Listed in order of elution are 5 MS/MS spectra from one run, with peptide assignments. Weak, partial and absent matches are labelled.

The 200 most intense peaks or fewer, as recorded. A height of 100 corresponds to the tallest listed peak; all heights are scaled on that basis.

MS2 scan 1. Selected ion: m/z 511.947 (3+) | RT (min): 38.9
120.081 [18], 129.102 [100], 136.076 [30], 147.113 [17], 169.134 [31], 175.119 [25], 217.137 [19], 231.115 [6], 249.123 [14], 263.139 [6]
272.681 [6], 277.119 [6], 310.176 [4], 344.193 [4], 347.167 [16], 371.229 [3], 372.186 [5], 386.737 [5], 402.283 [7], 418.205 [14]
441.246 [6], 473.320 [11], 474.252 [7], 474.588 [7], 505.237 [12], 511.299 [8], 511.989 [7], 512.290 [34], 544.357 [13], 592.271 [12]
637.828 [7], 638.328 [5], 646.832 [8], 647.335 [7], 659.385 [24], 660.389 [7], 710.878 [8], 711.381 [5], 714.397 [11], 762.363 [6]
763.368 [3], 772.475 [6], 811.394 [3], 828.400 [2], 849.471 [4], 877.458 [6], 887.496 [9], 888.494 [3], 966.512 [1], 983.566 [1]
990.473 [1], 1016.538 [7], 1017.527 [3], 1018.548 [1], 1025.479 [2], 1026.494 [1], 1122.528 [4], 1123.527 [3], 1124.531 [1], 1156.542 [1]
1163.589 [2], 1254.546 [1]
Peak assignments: y1 = 175.119; y3 = 402.283; y4 = 473.320; y5 = 544.357; y5^2 = 272.681; y6 = 659.385; y7 = 772.475; y7^2 = 386.737; y8 = 887.496; y9 = 1016.538; y11^2 = 646.832; y12^2 = 710.878; y12^3 = 474.252; b3 = 371.229; b6 = 762.363; b8 = 990.473; y11-18^2 = 637.828; immonium F = 120.081; y12^3 M+1 = 474.588; y11-18^2 M+1 = 638.328; y11^2 M+1 = 647.335; y6 M+1 = 660.389; y12^2 M+1 = 711.381; b6 M+1 = 763.368; y8 M+1 = 888.494
Candidate sequences:
* IKEFEDIDAAKVR (confidence 0.99)

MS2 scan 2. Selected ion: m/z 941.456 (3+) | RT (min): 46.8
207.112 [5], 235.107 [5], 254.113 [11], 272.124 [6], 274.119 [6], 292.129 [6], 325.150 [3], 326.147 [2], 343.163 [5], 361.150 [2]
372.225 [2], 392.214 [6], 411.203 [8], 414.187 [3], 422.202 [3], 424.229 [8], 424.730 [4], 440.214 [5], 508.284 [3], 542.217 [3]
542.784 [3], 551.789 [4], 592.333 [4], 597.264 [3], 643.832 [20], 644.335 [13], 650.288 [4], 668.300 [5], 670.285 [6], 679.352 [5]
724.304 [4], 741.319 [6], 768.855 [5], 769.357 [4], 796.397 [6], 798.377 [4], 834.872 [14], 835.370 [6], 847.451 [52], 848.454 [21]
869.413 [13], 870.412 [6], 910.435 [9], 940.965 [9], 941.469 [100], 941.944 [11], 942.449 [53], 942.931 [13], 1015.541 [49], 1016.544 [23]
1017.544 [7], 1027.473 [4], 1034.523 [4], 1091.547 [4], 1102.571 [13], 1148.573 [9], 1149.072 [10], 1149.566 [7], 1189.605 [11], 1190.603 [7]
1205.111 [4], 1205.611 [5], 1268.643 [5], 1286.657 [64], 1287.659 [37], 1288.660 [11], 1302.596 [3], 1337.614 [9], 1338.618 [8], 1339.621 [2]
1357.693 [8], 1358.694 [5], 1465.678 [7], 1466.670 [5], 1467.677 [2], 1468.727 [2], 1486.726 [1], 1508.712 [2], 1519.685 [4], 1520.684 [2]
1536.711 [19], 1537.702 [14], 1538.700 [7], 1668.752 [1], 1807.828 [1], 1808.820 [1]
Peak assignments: y4 = 392.214; y6 = 592.333; y9 = 847.451; y9^2 = 424.229; y11 = 1015.541; y12 = 1102.571; y12^2 = 551.789; y13 = 1189.605; y14 = 1286.657; y14^2 = 643.832; y15 = 1357.693; y15^2 = 679.352; b2 = 235.107; b3 = 292.129; b6 = 597.264; b7 = 668.300; b8 = 796.397; b13 = 1337.614; b14 = 1465.678; b15 = 1536.711; b15^2 = 768.855; b18 = 1807.828; y12-18^2 = 542.784; y14-18 = 1268.643; y16-17 = 1468.727; b3-18 = 274.119; b7-18 = 650.288; b15-17 = 1519.685; a2 = 207.112; a15 = 1508.712; internal PSS-18 = 254.113; internal PSS = 272.124; internal PNN = 326.147; internal APSS = 343.163; internal PSSPA = 440.214; internal PNNSE = 542.217; y9^2 M+1 = 424.730; y14^2 M+1 = 644.335; b15^2 M+1 = 769.357; y9 M+1 = 848.454; y11 M+1 = 1016.544; y11 M+2 = 1017.544; y13 M+1 = 1190.603; y14 M+1 = 1287.659; y14 M+2 = 1288.660; b13 M+1 = 1338.618; b13 M+2 = 1339.621; y15 M+1 = 1358.694; b14 M+1 = 1466.670; b14 M+2 = 1467.677; b15-17 M+1 = 1520.684; b15 M+1 = 1537.702; b15 M+2 = 1538.700; b18 M+1 = 1808.820
Candidate sequences:
* FSGFSAAKPNNSEQAPSSPAPGTSLSASK (confidence 0.99)

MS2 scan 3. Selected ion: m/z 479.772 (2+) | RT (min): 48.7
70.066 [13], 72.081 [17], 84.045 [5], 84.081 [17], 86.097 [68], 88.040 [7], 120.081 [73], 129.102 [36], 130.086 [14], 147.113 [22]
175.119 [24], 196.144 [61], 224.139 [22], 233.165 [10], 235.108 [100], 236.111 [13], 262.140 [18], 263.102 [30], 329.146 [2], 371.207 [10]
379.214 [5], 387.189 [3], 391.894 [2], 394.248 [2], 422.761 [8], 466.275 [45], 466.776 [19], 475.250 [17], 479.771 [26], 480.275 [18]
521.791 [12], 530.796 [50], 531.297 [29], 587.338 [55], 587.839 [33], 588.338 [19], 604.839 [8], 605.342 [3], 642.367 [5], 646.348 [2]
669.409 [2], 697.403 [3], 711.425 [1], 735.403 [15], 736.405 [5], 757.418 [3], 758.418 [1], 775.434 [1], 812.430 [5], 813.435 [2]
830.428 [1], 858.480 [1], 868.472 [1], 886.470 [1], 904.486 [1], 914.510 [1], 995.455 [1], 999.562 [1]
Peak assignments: y1 = 147.113; y2 = 262.140; b2 = 235.108; b6 = 697.403; b7 = 812.430; y1-18 = 129.102; y1-17 = 130.086; a6 = 669.409; precursor^2 = 479.771; immonium V = 72.081; immonium K-17 = 84.081; immonium L/I = 86.097; immonium D = 88.040; b2 M+1 = 236.111; precursor^2 M+1 = 480.275; b7 M+1 = 813.435
Candidate sequences:
* AYHLLVDK (confidence 0.45)

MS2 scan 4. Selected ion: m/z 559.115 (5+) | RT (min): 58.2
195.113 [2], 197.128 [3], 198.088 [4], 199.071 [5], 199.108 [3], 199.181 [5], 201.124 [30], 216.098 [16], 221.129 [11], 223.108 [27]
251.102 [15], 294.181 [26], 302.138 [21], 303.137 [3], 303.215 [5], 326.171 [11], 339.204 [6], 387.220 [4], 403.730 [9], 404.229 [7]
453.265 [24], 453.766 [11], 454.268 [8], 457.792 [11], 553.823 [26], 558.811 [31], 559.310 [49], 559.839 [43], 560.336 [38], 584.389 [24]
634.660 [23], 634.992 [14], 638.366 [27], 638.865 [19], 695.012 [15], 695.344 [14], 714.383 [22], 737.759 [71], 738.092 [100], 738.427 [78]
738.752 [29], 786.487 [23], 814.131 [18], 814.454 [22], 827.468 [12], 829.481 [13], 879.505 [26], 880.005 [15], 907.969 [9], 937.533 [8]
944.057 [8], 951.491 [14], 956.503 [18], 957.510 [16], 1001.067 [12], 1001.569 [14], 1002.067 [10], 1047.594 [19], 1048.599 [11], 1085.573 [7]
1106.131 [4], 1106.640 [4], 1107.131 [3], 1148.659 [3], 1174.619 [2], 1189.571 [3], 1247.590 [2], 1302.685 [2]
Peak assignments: y2 = 303.215; y7 = 879.505; y9 = 1047.594; b8 = 937.533; b11^2 = 638.366; b11^2 M+1 = 638.865; y9 M+1 = 1048.599
Candidate sequences:
* KTVFQPVHPIQPIQMPAFTTVQRK (confidence 0.60)

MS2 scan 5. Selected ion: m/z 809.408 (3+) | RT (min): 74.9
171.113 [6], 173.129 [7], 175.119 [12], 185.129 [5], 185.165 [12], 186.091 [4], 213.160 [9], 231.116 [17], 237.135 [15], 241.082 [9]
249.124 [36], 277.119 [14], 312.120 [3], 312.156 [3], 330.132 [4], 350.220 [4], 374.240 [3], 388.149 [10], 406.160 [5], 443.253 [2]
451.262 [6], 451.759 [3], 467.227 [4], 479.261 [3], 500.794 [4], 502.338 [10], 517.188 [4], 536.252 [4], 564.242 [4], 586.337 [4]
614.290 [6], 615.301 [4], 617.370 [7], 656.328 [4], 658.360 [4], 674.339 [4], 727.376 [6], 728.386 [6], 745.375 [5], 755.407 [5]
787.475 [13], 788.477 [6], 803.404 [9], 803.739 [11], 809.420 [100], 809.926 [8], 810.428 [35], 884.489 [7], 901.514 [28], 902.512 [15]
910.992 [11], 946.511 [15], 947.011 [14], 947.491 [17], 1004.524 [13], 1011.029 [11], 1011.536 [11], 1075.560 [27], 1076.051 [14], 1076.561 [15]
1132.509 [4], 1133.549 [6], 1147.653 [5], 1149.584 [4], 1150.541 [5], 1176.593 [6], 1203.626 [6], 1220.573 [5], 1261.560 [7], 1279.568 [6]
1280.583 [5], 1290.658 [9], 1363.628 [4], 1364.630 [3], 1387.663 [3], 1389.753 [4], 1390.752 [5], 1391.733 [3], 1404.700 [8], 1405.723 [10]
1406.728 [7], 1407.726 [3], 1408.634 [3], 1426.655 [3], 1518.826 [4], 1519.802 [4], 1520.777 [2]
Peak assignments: y3 = 374.240; y4 = 502.338; y5 = 617.370; y7 = 787.475; y8 = 901.514; y8^2 = 451.262; y9^2 = 500.794; y10 = 1147.653; y12 = 1405.723; y13 = 1518.826; y16^2 = 910.992; y17^2 = 946.511; y18^2 = 1011.029; y19^2 = 1075.560; b2 = 277.119; b3 = 406.160; b10 = 1150.541; b11 = 1279.568; b12 = 1426.655; y8-17 = 884.489; b3-18 = 388.149; b4-18 = 517.188; b10-18 = 1132.509; b11-18 = 1261.560; b12-18 = 1408.634; a2 = 249.124; precursor-18^3 = 803.404; internal GL = 171.113; internal EEA-18 = 312.120; internal EEA = 330.132; y8^2 M+1 = 451.759; y7 M+1 = 788.477; precursor-18^3 M+1 = 803.739; y8 M+1 = 902.512; y17^2 M+1 = 947.011; y18^2 M+1 = 1011.536; y12 M+1 = 1406.728; y12 M+2 = 1407.726
Candidate sequences:
* EFEEASSKLEEFVNGLDKQVK (confidence 0.99)

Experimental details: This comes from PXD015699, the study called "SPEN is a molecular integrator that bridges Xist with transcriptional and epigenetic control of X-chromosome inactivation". The biological material was derived from Mus musculus. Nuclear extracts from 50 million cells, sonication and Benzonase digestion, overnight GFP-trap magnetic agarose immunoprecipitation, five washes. The sample: material: nuclear extract; extract: GFP-trap immunoprecipitate. Peptides were generated by digestion with trypsin. The fragmentation method was HCD, and the measurements were made on Q Exactive HF-X.